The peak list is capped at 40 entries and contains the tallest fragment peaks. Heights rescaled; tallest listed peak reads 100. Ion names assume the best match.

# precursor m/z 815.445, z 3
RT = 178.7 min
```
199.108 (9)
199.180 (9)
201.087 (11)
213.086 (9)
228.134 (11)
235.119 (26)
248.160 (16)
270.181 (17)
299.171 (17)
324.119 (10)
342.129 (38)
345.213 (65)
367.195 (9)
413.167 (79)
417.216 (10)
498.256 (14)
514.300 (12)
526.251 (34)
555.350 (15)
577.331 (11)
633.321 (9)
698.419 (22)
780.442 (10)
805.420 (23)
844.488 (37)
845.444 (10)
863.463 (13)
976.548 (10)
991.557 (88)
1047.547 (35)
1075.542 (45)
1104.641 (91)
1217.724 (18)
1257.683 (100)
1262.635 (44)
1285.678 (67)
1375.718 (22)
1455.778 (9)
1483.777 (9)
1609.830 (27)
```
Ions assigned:
514.300,y4
698.419,y6
1262.635,y11
1375.718,y12
1609.830,y14
805.420,y14++
270.181,b3
First choice: IGVAAIYFPHISNFTDLAPLER, probability 85%
Modified residues: none
Bonds covered: 6 of 21
Source protein: Cobyric acid synthase (cobQ, Q8KDV6)
Measured neutral mass: 2443.313 Da
Residues whose order the peaks leave open: I1-V3, A4-F8, P9-H10, S12-D16, L17-A18, P19-R22

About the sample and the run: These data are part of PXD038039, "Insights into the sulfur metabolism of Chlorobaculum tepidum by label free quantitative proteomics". Sample from Chlorobaculum tepidum TLS. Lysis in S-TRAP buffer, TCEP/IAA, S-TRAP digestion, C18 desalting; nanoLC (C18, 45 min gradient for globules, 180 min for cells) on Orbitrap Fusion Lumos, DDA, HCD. Sample details: material: whole cell lysate; time: 20 hours post incubation. The sample was digested using trypsin. Fragmentation used: HCD.